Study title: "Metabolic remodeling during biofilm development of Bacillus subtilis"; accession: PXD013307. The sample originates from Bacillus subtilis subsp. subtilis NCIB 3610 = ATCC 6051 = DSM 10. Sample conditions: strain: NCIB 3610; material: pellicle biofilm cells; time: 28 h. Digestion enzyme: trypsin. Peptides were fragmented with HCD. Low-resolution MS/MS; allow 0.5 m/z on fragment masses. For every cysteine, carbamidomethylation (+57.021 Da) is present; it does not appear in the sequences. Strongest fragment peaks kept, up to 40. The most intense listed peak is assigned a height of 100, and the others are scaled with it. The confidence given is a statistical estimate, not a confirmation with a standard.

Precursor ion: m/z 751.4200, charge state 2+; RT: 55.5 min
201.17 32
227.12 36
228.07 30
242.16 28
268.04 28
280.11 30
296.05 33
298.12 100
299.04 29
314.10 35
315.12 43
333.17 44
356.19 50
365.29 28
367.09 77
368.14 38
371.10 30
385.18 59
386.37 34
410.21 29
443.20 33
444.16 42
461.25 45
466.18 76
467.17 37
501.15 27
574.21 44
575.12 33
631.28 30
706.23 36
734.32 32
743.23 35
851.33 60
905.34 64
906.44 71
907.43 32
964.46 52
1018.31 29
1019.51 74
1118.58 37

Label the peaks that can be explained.
280.11 [b3-H2O], 298.12 [b3], 333.17 [y3], 367.09 [b4-H2O], 385.18 [b4], 410.21 [y7^2+], 461.25 [y4], 466.18 [b5-H2O], 574.21 [y5], 905.34 [y8]

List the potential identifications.
TPVSVISLMIQEGK (prob. 99%)